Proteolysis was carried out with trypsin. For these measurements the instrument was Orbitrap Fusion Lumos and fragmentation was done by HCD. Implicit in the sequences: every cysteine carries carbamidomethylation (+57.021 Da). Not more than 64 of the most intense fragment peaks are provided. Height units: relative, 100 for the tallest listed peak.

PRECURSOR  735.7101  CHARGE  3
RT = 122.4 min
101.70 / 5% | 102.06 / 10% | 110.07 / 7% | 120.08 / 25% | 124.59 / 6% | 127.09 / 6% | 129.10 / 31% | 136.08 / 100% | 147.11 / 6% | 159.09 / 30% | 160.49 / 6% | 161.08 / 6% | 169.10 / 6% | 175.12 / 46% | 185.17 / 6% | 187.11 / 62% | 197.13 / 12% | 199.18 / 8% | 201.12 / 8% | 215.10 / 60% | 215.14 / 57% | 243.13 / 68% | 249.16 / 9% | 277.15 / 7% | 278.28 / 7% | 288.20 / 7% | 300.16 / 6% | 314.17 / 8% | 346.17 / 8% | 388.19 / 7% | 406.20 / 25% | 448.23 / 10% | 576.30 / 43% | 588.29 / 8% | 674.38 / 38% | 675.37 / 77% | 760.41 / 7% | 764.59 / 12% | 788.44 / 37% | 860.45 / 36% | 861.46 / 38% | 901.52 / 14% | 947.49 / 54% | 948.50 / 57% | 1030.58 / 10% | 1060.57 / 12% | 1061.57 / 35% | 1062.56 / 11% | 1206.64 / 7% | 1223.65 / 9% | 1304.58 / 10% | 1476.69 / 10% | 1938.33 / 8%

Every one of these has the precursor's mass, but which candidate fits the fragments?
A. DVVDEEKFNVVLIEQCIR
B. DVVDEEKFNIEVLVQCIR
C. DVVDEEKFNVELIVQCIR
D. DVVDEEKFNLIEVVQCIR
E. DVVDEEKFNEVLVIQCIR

Select C (DVVDEEKFNVELIVQCIR). The number of matched b and y ions is 8 for A, 8 for B, 12 for C, 7 for D and 9 for E.

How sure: 99%
Labelled peaks: 102.06 [imm. E], 120.08 [imm. F], 175.12 [y1], 187.11 [a2], 215.10 [b2], 288.20 [y2], 314.17 [b3], 448.23 [y3], 576.30 [y4], 588.29 [b10++], 675.37 [y5], 788.44 [y6], 901.52 [y7], 1030.58 [y8], 1304.58 [b11]